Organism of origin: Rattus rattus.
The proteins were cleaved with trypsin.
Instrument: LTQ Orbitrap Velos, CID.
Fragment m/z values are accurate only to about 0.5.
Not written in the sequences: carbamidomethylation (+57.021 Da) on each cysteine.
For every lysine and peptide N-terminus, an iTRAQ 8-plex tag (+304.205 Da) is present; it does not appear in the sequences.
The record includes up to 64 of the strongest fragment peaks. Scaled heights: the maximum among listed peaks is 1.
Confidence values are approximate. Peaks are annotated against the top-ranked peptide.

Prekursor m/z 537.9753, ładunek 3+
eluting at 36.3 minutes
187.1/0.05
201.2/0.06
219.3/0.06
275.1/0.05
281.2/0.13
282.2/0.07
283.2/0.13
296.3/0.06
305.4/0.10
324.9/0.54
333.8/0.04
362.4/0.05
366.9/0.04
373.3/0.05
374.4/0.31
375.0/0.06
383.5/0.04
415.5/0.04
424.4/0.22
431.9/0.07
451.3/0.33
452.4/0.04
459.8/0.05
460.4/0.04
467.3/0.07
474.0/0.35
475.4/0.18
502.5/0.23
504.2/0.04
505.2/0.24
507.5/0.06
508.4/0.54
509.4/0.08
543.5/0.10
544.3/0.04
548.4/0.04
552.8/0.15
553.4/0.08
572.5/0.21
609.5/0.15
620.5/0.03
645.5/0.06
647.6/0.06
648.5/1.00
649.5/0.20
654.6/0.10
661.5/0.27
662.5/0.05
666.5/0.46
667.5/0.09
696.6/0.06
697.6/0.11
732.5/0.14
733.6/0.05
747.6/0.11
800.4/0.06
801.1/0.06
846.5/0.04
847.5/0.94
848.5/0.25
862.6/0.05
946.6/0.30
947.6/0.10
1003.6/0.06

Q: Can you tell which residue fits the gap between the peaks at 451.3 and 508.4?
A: The gap comes to 57.1. The residue that fits is glycine (G), residue mass 57.0.

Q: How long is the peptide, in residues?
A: The peptide has 11 residues.

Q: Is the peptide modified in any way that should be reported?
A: No, nothing to report.

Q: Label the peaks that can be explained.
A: 451.3 is y1 | 508.4 is y2 | 609.5 is y3 | 305.4 is y3 2+ | 666.5 is y4 | 333.8 is y4 2+ | 383.5 is y5 2+ | 362.4 is b1 | 475.4 is b2 | 661.5 is b4 | 732.5 is b5 | 366.9 is b5 2+ | 847.5 is b6 | 424.4 is b6 2+ | 946.6 is b7 | 474.0 is b7 2+ | 1003.6 is b8 | 502.5 is b8 2+ | 552.8 is b9 2+ | 648.5 is y4-H2O | 747.6 is y5-H2O | 374.4 is y5-H2O 2+ | 862.6 is y6-H2O | 572.5 is b10-H2O 2+ | 452.4 is y1 isotope | 509.4 is y2 isotope | 662.5 is b4 isotope | 667.5 is y4 isotope | 733.6 is b5 isotope | 848.5 is b6 isotope | 947.6 is b7 isotope

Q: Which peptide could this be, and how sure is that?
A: GLGEADVGTGK - 99%

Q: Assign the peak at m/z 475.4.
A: It is b2 at m/z 475.4: the first 2 residues (GL), charge 1+.